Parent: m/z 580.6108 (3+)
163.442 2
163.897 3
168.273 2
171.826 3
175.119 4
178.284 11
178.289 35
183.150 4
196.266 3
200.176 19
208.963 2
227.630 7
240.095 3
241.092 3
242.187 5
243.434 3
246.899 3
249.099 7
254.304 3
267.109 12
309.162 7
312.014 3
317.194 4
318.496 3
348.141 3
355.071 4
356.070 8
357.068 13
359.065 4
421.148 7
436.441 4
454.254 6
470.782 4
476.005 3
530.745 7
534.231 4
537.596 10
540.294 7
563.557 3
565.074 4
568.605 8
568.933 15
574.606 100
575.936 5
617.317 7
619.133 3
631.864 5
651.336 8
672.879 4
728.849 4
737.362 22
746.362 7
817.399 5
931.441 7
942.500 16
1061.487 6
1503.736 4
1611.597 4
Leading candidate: EHGDLKENAEYHAAR (0.99)
Modified residues: none
Calculated mass: 1738.8023 Da
Error: +4.7 ppm
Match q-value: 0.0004
Protein's organism: Escherichia coli
Order not shown by the fragments: G3-D4, L5-K6
Identified fragments: 175.12 = y1; 227.63 = y4^2+; 242.19 = internal LK; 249.10 = b2-H2O; 267.11 = b2; 309.16 = y5^2+; 317.19 = y3; 421.15 = b4-H2O; 454.25 = y4; 530.75 = y9^2+; 534.23 = b5-H2O; 537.60 = y14^3+; 574.61 = precursor-H2O^3+; 617.32 = y5; 651.34 = y11^2+; 728.85 = y13-NH3^2+; 737.36 = y13^2+; 746.36 = y6; 817.40 = y7; 931.44 = y8

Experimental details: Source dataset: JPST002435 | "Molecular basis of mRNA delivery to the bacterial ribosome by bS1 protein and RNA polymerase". Taxonomy: Escherichia coli. Experimental condition: fraction: peptide SEC fraction 11. The digesting enzyme was trypsin. Peptides were fragmented with HCD and the spectra were recorded on Orbitrap Fusion Lumos.